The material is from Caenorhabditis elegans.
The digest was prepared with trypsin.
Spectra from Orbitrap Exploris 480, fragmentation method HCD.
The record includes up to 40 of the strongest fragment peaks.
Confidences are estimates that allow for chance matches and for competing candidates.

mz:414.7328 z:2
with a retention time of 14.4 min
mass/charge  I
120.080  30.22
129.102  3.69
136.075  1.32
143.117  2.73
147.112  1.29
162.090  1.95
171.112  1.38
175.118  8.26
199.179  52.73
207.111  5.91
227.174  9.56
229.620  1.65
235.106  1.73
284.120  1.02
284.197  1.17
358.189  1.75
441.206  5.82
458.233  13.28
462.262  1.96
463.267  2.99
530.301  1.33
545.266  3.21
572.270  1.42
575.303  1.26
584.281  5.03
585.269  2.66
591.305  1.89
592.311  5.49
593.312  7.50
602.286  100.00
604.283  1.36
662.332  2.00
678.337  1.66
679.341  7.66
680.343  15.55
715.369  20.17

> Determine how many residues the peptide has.
Length: 8 residues.

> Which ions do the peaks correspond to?
y1 +R = 175.12; y4 +PGE = 458.23; y4++ = 229.62; y5 +S = 545.27; y6 +G = 602.29; y7 +I = 715.37; y7++ = 358.19; b2 +II = 227.17; b3 +G = 284.20; y4-NH3 = 441.21; y6-H2O = 584.28; a2 = 199.18; internal IG-CO = 143.12; internal IG = 171.11

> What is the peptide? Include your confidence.
IIGSPGER
Estimated probability: 99%

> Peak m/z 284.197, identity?
The ion at m/z 284.197 is b3, corresponding to the first 3 residues (IIG), charge 1+.

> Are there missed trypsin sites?
No.

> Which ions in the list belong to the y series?
y1, y4, y5, y6 and y7.

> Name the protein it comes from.
ATP-dependent RNA helicase glh-4 (glh-4, O76743), residues 915 to 922.